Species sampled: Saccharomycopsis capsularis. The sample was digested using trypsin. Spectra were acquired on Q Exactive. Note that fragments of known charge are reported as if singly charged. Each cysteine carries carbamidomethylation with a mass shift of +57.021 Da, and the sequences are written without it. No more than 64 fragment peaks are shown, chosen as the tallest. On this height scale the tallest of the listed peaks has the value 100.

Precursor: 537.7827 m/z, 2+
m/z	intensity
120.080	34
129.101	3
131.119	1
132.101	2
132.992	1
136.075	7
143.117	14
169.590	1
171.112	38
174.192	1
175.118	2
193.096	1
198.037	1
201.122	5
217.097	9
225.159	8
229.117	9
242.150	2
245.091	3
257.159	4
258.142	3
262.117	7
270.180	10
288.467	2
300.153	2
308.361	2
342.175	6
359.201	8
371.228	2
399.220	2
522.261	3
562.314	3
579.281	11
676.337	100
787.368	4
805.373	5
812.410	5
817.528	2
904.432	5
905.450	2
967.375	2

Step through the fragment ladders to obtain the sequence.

The precursor, m/z 537.7827 with charge state 2+, has neutral mass 1073.551 Da.

y ions read from the C-terminal end; the starting point is water plus a proton (19.018):
y1 175.118: +156.100 = R
y3 359.201: +184.083 = possibly P + S (order not shown)
y4 522.261: +163.060 = Y
y5 579.281: +57.020 = G
y6 676.337: +97.056 = P
y7 805.373: +129.036 = E
Last y ion to MH+: 269.19 = possibly L/I + R (order not shown)

For the b series, read from the N-terminus and start from a proton (1.007):
b2 171.112: +170.105 = possibly A + V, or G + L/I (order not shown)
b3 270.180: +99.068 = V
b4 399.220: +129.040 = E

Combined: [gap 170.105]VEPGY[gap 184.083]R. These steps give only the mass of each gap.

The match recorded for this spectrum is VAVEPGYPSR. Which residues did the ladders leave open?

170.105 Da is VA, whose residues add up to 170.106.
184.083 Da is PS, whose residues add up to 184.085.
The whole peptide comes to 1073.551 Da, against 1073.551 measured.

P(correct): 0.99
Identified fragments: 136.075 = imm(Y), 143.117 = a2, 171.112 = b2, 175.118 = y1, 201.122 = internal VE-CO, 229.117 = internal VE, 270.180 = b3, 300.153 = internal AVE, 342.175 = y3-NH3, 359.201 = y3, 371.228 = a4, 399.220 = b4, 522.261 = y4, 579.281 = y5, 676.337 = y6, 787.368 = y7-H2O, 805.373 = y7